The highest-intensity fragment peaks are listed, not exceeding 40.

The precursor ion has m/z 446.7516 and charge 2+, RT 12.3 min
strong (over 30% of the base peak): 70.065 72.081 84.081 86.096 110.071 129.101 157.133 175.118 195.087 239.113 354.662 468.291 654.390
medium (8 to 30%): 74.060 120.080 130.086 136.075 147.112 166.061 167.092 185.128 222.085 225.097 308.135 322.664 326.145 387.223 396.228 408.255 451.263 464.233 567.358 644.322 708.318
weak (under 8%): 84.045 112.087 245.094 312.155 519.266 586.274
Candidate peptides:
1) THSVPPVR: 99%
Elemental formula: C39H65N13O11; Calculated monoisotopic mass: 891.4926 Da; Precursor mass error: -4.5 ppm; Share of listed intensity explained: 54%; Bond coverage: 5 of 7; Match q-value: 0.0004; Residues the ladder does not order: P5-V7
Ions assigned: immonium P = 70.065, immonium V = 72.081, a1 = 74.060, immonium H = 110.071, immonium R-NH3 = 112.087, y1 = 175.118, internal-HS = 225.097, b2 = 239.113, b3-H2O = 308.135, b3 = 326.145, y7-H2O++ = 387.223, y7++ = 396.228, y4-NH3 = 451.263, y4 = 468.291, y5 = 567.358, y6 = 654.390

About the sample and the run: This sample is of Mytilus edulis origin. The sample: material: digestive gland mitochondria; extract: phosphoprotein enrichment; treatment: normoxic control. The proteins had been digested by trypsin. The instrument used was Q Exactive.